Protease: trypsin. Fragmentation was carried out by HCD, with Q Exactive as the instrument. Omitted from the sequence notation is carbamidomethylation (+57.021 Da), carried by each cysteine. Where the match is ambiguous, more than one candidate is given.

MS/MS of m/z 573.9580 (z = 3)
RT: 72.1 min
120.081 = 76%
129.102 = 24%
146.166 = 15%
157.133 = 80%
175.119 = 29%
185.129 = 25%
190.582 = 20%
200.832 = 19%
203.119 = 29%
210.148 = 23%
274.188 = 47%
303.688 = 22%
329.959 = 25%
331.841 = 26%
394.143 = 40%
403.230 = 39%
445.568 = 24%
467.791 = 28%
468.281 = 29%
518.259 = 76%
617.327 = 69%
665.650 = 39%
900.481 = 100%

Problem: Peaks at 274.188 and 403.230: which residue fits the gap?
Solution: With a residue mass of 129.043, glutamate (E) matches the gap of 129.042.

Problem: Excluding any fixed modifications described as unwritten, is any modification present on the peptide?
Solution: No, none.

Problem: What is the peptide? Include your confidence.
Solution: AIFMDLEPSVVDEVR, probability 99%

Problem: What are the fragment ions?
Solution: 120.081 imm F | 157.133 a2 | 175.119 y1 | 185.129 b2 | 274.188 y2 | 394.143 int(FMD) | 403.230 y3 | 518.259 y4 | 617.327 y5 | 900.481 y8

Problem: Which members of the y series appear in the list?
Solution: y1, y2, y3, y4, y5 and y8.